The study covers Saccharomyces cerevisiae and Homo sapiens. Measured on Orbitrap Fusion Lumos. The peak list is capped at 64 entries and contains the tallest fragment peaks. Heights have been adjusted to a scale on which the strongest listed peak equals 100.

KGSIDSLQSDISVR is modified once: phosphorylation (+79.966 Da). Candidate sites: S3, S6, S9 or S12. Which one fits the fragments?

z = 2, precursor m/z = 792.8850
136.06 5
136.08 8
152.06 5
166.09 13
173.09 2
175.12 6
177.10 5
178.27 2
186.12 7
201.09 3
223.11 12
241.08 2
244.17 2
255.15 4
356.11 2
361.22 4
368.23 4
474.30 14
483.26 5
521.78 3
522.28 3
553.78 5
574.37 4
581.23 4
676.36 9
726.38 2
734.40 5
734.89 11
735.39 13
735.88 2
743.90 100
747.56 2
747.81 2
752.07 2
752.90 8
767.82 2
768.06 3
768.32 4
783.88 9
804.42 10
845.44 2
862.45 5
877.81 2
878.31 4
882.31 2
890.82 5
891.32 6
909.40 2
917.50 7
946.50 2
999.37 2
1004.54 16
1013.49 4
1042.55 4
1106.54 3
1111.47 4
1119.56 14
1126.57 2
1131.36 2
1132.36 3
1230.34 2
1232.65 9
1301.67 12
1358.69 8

Answer: S3 (KGS(+79.97)IDSLQSDISVR). y9 at 1004.54, y10 at 1119.56 and y11 at 1232.65 can be explained by S3 but not by S6. Fits S3, not S9: y7 at 804.42, y9 at 1004.54 and y10 at 1119.56. With the modification on S3 there is a fit to y4 at 474.30, y9 at 1004.54 and y10 at 1119.56; with it on S12 there is not.

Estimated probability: 0.99
Peaks accounted for: 175.12 [y1]; 186.12 [b2]; 255.15 [b3-H3PO4]; 361.22 [y3]; 368.23 [b4-H3PO4]; 474.30 [y4]; 483.26 [b5-H3PO4]; 581.23 [b5]; 676.36 [y6]; 743.90 [p-H3PO4++]; 783.88 [p-H2O++]; 804.42 [y7]; 917.50 [y8]; 1004.54 [y9]; 1013.49 [b10-H3PO4]; 1111.47 [b10]; 1119.56 [y10]; 1126.57 [b11-H3PO4]; 1232.65 [y11]; 1301.67 [y12-H3PO4]; 1358.69 [y13-H3PO4]